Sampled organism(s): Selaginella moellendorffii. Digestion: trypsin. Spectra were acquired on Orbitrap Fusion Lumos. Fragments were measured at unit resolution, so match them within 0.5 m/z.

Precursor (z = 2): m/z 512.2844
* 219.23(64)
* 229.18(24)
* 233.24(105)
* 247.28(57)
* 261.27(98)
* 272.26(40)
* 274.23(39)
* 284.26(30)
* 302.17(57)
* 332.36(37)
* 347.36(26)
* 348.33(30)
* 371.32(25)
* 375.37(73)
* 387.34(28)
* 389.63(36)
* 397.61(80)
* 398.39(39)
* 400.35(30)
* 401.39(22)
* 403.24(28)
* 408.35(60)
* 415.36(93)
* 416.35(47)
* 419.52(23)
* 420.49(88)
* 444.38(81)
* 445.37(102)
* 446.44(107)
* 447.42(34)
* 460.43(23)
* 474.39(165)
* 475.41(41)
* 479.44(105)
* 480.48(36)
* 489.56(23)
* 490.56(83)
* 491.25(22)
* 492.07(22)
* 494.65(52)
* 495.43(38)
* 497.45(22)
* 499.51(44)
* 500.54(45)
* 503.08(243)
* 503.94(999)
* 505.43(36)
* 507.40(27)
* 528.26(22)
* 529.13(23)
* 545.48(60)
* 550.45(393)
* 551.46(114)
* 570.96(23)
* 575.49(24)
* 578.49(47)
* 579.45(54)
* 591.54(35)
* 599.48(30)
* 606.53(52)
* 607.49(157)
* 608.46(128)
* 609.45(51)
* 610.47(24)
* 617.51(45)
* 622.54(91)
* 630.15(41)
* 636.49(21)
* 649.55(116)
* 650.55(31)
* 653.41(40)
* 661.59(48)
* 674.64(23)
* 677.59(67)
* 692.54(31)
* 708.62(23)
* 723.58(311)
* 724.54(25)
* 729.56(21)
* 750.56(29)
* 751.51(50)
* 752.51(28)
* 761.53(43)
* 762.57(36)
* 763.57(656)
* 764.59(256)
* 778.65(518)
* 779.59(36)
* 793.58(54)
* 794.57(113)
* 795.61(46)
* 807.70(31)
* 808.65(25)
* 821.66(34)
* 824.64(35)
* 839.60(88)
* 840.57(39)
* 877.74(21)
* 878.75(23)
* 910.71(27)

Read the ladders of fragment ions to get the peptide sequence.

Since the precursor at m/z 512.2844 has charge 2+, its neutral mass is 1022.554 Da.

From the C-terminus, the y series, with water plus one proton (19.018) as its origin:
y? 332.36: +313.34 = a gap of unknown composition
y? 479.44: +147.08 = F
y? 550.45: +71.01 = A
y? 649.55: +99.10 = V
y? 763.57: +114.02 = N
y? 910.71: +147.14 = F
From: last y ion; to: whole peptide (MH+); difference: 112.85 = L/I

b fragments, read from the N-terminus, starting with one proton (1.007):
b2 261.27: +260.26 = a mass that would fit E + M, or F + L/I, or L/I + M(+15.99), or P + Y
b3 375.37: +114.10 = N
b4 474.39: +99.02 = V
b5 545.48: +71.09 = A
b6 692.54: +147.06 = F
What remains between the final b ion and the whole peptide (MH+, less water)? 313.01 = a gap of unknown composition

Reading, N- to C-terminus: LFNVAF(313.34 Da) (unresolved stretches are given as masses). L stands for leucine or isoleucine, which have the same mass.

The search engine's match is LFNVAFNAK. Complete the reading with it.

NAK accounts for the 313.34 gap (calc. 313.175).
Calculated mass 1022.555 Da; observed 1022.554 Da.

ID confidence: 0.99
Ion assignments:
- y3, 332.36
- y4, 479.44
- y5, 550.45
- y6, 649.55
- y7, 763.57
- y8, 910.71
- b2, 261.27
- b3, 375.37
- b4, 474.39
- b5, 545.48
- b6, 692.54
- a2, 233.24
- a3, 347.36
- a4, 446.44
- b4 13C, 475.41
- y4 13C, 480.48
- y5 13C, 551.46
- y6 13C, 650.55
- y7 13C, 764.59